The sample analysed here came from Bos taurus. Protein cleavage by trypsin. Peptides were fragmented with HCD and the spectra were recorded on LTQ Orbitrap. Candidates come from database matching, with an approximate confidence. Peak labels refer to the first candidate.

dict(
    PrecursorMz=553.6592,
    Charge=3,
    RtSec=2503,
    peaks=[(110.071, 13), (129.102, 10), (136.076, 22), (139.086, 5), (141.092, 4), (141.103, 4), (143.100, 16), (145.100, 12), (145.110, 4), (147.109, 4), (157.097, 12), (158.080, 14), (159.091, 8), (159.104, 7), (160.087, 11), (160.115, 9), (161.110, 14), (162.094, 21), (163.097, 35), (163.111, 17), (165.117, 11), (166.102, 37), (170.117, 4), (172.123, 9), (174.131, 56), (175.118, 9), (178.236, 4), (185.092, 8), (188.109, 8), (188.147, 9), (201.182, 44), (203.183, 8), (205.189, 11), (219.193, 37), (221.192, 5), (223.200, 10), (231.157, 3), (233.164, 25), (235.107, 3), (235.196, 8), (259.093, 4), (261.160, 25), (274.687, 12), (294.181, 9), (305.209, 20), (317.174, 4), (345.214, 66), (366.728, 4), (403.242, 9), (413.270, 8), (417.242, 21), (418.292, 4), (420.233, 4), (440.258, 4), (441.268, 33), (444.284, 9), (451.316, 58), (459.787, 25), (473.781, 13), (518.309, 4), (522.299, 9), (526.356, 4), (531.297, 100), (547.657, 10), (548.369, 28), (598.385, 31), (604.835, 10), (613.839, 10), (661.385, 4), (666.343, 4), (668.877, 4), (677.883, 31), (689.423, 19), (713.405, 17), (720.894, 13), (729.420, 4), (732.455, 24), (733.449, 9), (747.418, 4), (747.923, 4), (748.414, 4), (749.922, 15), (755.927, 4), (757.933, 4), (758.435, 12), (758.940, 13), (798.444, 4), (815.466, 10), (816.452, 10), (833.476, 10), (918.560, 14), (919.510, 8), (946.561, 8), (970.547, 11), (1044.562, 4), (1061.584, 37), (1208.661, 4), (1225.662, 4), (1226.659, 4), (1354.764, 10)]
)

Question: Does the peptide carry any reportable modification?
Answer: Yep: an iTRAQ 8-plex tag on the N-terminus and an iTRAQ 8-plex tag on K9.

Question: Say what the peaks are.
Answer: 231.157 = b1²⁺, 305.209 = intact tag, 345.214 = b3²⁺, 417.242 = b5²⁺, 451.316 = y1, 473.781 = b6²⁺, 531.297 = b7²⁺, 547.657 = prec-H2O³⁺, 598.385 = y2, 604.835 = b8²⁺, 689.423 = b3, 713.405 = y3, 729.420 = b4-NH3, 815.466 = b5-H2O, 816.452 = b5-NH3, 833.476 = b5, 918.560 = a6, 946.561 = b6, 970.547 = y6, 1044.562 = b7-NH3, 1061.584 = b7, 1208.661 = b8

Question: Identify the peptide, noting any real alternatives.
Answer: [iTRAQ8plex]-RLDGSLDFK[iTRAQ8plex] 99%